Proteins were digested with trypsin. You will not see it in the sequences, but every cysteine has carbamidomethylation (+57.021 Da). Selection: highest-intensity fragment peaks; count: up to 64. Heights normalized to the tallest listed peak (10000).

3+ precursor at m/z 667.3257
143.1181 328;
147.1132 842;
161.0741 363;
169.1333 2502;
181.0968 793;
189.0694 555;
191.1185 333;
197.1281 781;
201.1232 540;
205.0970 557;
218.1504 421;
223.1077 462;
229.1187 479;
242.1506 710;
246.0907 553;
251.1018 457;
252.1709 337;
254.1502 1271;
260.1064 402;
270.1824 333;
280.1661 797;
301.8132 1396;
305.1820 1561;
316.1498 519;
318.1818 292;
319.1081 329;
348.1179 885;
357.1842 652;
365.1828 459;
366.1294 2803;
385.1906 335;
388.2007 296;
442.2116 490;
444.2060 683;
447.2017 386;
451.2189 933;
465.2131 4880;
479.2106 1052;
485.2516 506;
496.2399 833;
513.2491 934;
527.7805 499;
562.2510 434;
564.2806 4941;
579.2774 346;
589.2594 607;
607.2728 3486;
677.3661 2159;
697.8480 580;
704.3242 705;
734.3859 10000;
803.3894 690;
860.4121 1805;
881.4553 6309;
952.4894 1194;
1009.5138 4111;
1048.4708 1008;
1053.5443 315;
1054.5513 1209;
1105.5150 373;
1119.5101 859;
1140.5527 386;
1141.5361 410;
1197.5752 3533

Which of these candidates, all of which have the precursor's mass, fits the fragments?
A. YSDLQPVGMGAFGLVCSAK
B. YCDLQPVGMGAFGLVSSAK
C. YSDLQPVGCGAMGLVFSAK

Option A: YSDLQPVGMGAFGLVCSAK.

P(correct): 99%
Ion assignments:
| m/z | ion |
|---|---|
| 147.1132 | y1 |
| 218.1504 | y2 |
| 305.1820 | y3 |
| 465.2131 | y4 |
| 564.2806 | y5 |
| 677.3661 | y6 |
| 734.3859 | y7 |
| 881.4553 | y8 |
| 952.4894 | y9 |
| 1009.5138 | y10 |
| 1140.5527 | y11 |
| 1197.5752 | y12 |
| 251.1018 | b2 |
| 366.1294 | b3 |
| 479.2106 | b4 |
| 607.2728 | b5 |
| 704.3242 | b6 |
| 803.3894 | b7 |
| 860.4121 | b8 |
| 1048.4708 | b10 |
| 1119.5101 | b11 |
| 201.1232 | y2-NH3 |
| 447.2017 | y4-H2O |
| 348.1179 | b3-H2O |
| 589.2594 | b5-H2O |
| 223.1077 | a2 |
| 451.2189 | a4 |
| 579.2774 | a5 |
| 161.0741 | internal GM-CO |
| 169.1333 | internal PV-CO |
| 189.0694 | internal GM |
| 197.1281 | internal PV |
| 205.0970 | internal FG |
| 229.1187 | internal DL |
| 242.1506 | internal LQ |
| 246.0907 | internal GMG |
| 254.1502 | internal PVG |
| 260.1064 | internal VC |
| 270.1824 | internal GLV |
| 316.1498 | internal SDL |
| 318.1818 | internal FGL |
| 319.1081 | internal CSA |
| 385.1906 | internal PVGM |
| 442.2116 | internal PVGMG |
| 444.2060 | internal SDLQ |
| 513.2491 | internal PVGMGA |